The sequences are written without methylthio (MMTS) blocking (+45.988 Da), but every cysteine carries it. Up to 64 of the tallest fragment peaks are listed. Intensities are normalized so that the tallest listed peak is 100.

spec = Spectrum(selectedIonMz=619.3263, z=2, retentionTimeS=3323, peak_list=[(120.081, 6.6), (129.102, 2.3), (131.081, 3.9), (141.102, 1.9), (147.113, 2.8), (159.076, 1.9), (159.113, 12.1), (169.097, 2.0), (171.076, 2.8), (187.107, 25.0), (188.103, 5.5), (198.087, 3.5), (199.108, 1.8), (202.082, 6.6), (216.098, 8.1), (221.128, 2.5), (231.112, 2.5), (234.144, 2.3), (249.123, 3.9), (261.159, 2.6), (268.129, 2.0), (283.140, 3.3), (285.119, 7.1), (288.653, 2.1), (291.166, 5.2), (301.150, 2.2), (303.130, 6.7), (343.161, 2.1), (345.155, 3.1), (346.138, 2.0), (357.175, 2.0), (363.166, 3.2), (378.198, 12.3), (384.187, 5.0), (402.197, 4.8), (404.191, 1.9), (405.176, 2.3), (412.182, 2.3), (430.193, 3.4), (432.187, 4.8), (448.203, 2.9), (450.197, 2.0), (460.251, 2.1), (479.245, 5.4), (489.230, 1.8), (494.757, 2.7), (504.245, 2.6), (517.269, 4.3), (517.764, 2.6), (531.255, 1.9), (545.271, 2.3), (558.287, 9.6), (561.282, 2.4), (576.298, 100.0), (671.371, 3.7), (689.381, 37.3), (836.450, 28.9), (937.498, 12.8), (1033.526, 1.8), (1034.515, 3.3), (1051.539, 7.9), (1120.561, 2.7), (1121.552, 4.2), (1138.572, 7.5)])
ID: VSNTFLPTSGSK
Est. probability: 99%
Next best: none found
Mods: none; Elemental formula: C54H88N14O19; Calculated mass: 1236.6350 Da; Precursor error: +2.4 ppm; Bonds covered: 11 of 11; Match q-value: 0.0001; Measured neutral mass: 1236.638 Da
Annotation: immonium F (120.081) | y1-18 (129.102) | y1 (147.113) | a2 (159.113) | b2-18 (169.097) | b2 (187.107) | internal-NT-28 (188.103) | internal-NT-18 (198.087) | internal-PT (199.108) | internal-SN (202.082) | internal-NT (216.098) | internal-TF-28 (221.128) | internal-TF-18 (231.112) | y2 (234.144) | internal-TF (249.123) | internal-FL (261.159) | b3-18 (283.140) | internal-SNT-18 (285.119) | y6(2+) (288.653) | y3 (291.166) | b3 (301.150) | internal-SNT (303.130) | internal-PTSG (343.161) | internal-NTF-18 (345.155) | internal-NTF (363.166) | y4 (378.198) | b4-18 (384.187) | b4 (402.197) | internal-PTSGS (430.193) | internal-SNTF (450.197) | y9-18(2+) (460.251) | y5 (479.245) | y10-18(2+) (517.269) | y10-17(2+) (517.764) | b5-18 (531.255) | y6-18 (558.287) | y6 (576.298) | y7-18 (671.371) | y7 (689.381) | y8 (836.450) | y9 (937.498) | y10-18 (1033.526) | y10-17 (1034.515) | y10 (1051.539) | y11-18 (1120.561) | y11-17 (1121.552) | y11 (1138.572)

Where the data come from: The sample was prepared from Marchantia polymorpha. Proteins were digested with trypsin. Spectra from Orbitrap Exploris 480, fragmentation method HCD.